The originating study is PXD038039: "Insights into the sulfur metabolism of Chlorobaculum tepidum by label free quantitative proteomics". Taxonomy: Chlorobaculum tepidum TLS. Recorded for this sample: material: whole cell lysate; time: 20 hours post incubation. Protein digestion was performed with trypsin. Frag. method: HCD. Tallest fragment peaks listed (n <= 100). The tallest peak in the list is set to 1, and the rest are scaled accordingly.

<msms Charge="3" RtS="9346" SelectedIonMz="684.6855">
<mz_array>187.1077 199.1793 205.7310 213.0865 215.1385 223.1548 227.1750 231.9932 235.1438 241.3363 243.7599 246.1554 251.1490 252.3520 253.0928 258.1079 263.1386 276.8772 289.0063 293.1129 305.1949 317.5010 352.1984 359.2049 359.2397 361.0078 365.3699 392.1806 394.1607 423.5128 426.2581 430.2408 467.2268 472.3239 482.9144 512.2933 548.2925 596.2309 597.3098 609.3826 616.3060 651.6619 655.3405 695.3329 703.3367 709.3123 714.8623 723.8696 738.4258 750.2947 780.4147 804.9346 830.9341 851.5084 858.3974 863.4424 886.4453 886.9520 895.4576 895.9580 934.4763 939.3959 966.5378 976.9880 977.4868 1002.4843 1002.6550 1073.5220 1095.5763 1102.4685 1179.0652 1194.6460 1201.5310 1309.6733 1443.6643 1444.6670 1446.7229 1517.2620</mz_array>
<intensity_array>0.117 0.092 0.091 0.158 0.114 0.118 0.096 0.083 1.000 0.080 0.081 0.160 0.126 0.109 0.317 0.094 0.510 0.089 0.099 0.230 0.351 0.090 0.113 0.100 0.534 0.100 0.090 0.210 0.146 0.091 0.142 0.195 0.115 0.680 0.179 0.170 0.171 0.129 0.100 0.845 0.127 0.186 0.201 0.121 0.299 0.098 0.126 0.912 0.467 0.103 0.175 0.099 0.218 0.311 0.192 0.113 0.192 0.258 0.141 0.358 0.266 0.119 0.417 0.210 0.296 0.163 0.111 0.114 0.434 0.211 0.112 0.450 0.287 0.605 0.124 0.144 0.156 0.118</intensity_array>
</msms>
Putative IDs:
* VYETLHDVEDIEHILAR (firm, 99%)
Mods: none
Monoisotopic mass: 2051.0324 Da
Cleavages seen: 15 of 16
Peak labels:
m/z 246.1554: y2
m/z 359.2397: y3
m/z 472.3239: y4
m/z 609.3826: y5
m/z 305.1949: y5++
m/z 738.4258: y6
m/z 851.5084: y7
m/z 426.2581: y7++
m/z 966.5378: y8
m/z 1095.5763: y9
m/z 548.2925: y9++
m/z 1194.6460: y10
m/z 1309.6733: y11
m/z 655.3405: y11++
m/z 1446.7229: y12
m/z 723.8696: y12++
m/z 780.4147: y13++
m/z 830.9341: y14++
m/z 895.4576: y15++
m/z 597.3098: y15+++
m/z 976.9880: y16++
m/z 651.6619: y16+++
m/z 263.1386: b2
m/z 392.1806: b3
m/z 858.3974: b7
m/z 1201.5310: b10
m/z 1443.6643: b12
m/z 714.8623: y12-H2O++
m/z 886.4453: y15-H2O++
m/z 235.1438: a2
m/z 199.1793: int. IL-CO
m/z 215.1385: int. TL
m/z 223.1548: int. LH-CO
m/z 227.1750: int. IL
m/z 251.1490: int. LH
m/z 253.0928: int. HD
m/z 293.1129: int. YE
m/z 352.1984: int. TLH
m/z 394.1607: int. YET
m/z 467.2268: int. TLHD
m/z 886.9520: y15-H2O++ 13C
m/z 977.4868: y16++ 13C
m/z 1444.6670: b12 13C